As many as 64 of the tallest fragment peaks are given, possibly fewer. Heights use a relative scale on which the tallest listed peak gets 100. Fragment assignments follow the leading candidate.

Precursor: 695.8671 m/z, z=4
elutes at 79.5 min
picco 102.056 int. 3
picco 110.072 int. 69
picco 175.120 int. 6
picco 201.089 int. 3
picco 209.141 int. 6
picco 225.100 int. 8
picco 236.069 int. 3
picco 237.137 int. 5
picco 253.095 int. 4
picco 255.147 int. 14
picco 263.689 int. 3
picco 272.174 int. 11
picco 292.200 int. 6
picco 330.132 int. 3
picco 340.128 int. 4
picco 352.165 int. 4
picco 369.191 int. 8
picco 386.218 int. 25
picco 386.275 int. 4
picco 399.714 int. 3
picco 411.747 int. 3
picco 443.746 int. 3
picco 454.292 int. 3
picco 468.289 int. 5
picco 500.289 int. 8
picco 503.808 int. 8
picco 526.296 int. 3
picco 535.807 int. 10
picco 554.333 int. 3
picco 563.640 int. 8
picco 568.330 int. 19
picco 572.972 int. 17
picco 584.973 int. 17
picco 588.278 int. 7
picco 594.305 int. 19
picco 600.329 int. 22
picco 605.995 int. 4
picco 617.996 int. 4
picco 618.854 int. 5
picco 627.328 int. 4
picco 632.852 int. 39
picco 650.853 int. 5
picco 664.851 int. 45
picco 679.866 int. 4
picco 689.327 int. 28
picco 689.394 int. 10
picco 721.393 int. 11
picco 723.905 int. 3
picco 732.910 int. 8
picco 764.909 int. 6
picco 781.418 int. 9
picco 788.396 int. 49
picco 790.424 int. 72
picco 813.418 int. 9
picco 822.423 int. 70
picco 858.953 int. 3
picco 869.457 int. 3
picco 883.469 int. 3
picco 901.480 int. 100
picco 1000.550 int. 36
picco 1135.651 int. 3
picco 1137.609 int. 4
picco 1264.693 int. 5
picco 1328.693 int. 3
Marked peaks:
ion	m/z
y1 +R	175.12
y2 +P	272.17
y3 +N	386.22
y5 +SD	588.28
y6 +T	689.33
y7 +V	788.40
y8 +I	901.48
y9 +V	1000.55
y10 +H	1137.61
b1 +(tmt)-R	386.28
b6^2	443.75
b7^2 +I	500.29
b8^2 +A	535.81
b9^2 +E	600.33
b10 +E	1328.69
b10^2	664.85
b11^2 +L	721.39
b12^2 +S	764.91
b13^2 +D	822.42
b14^3 +H	594.31
b15^3 +V	627.33
y2-NH3	255.15
y3-NH3	369.19
y8-H2O	883.47
b5-NH3^2	399.71
b9-CH4SO	1135.65
b10-CH4SO	1264.69
b13-H2O^2	813.42
precursor-CH4SO^4	679.87
int AE	201.09
int HV-CO	209.14
int DH-CO	225.10
int HV	237.14
int DH	253.10
int AEE	330.13
int SDH	340.13
int DHV	352.17
imm. E	102.06
imm. H	110.07
Proposed sequence: (tmt)-RPQM(ox)GAIAEELSDHVIVTSDNPR 99%
Matched intensity: 71%
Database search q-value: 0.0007
From protein: UDP-N-acetylmuramoyl-L-alanyl-D-glutamate--2,6-diaminopimelate ligase (murE, B8FT61)
Protein positions: 393-415
Precursor neutral mass: 2779.439 Da

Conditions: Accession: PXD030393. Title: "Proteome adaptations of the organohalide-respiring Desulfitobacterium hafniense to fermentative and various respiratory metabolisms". Taxonomy: Desulfitobacterium hafniense DCB-2. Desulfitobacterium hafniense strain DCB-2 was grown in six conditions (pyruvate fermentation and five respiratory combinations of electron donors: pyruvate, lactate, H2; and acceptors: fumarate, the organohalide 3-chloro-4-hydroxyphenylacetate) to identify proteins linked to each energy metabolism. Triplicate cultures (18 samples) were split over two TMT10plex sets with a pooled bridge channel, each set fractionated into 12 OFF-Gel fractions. Experimental condition: strain: DCB-2; material: cells; extract: OFF-Gel peptide fraction; fraction: 03. Digest: trypsin. Instrument: Orbitrap Fusion Lumos; fragmentation: HCD.